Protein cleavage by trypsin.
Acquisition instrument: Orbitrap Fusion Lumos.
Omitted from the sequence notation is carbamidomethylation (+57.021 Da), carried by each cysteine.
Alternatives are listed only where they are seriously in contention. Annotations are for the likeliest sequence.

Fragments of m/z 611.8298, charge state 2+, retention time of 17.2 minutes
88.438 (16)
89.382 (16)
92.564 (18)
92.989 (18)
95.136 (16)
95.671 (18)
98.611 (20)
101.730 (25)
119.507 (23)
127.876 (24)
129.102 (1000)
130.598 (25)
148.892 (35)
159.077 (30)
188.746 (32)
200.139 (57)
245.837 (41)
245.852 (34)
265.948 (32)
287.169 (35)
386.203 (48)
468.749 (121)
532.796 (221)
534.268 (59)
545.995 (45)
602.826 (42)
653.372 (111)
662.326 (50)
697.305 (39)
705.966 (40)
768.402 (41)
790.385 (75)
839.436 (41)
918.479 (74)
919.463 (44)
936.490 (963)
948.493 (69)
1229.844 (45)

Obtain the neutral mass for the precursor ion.
With 1.00728 as the proton mass, (m/z − 1.00728) × 2 = 1221.645 Da.

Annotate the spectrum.
653.372 (y5), 768.402 (y6 +D), 839.436 (y7 +A), 936.490 (y8 +P), 468.749 (y8 2+), 532.796 (y9 2+ +K), 159.077 (b2 +SA), 287.169 (b3 +K), 948.493 (b9), 129.102 (y1-H2O), 386.203 (y3-NH3), 918.479 (y8-H2O), 919.463 (y8-NH3), 602.826 (precursor-H2O 2+), 200.139 (int(AK)), 534.268 (int(PADHL)), 662.326 (int(PADHLQ))

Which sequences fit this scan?
  SAKPADHLQQK: 99%